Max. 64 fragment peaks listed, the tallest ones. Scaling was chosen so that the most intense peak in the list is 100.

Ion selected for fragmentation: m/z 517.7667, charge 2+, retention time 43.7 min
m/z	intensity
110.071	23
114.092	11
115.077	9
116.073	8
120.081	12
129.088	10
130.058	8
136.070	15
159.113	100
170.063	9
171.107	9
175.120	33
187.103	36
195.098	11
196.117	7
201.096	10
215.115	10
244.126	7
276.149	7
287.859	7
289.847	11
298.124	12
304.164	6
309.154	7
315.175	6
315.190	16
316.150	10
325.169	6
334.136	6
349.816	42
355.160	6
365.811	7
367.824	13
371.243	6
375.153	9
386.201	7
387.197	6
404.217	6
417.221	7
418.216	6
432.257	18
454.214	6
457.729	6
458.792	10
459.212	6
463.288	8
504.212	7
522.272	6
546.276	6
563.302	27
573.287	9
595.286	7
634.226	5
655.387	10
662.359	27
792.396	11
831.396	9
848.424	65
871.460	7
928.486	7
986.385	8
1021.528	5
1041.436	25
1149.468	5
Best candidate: SVGEVMSLGR
Posterior probability: 99%
Modifications: none
Elemental formula: C42H75N13O15S
Theoretical neutral mass: 1033.5226 Da
Intensity explained: 38%
Bonds covered: 6 of 9
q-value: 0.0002
Protein: Carbamoyl phosphate synthase large chain (carB, P58939)
Location: 384-393
Neutral mass: 1033.519 Da
Order not fixed by the main ion series: S1-V2, S7-G9
Matched peaks:
- 175.120: y1
- 432.257: y4
- 563.302: y5
- 662.359: y6
- 848.424: y8
- 244.126: b3
- 215.115: y2-NH3
- 546.276: y5-NH3
- 387.197: y7-H2O++
- 831.396: y8-NH3
- 355.160: b4-H2O
- 159.113: a2

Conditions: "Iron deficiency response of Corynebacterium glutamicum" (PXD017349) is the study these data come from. Species: Corynebacterium glutamicum ATCC 13032. The sample: strain: ATCC 13032; genotype: wild type; material: cells; medium: glucose minimal medium; time: late exponential phase; treatment: regular iron; dose: 36 µM iron. The protease here was trypsin. Note that the instrument was TripleTOF 6600.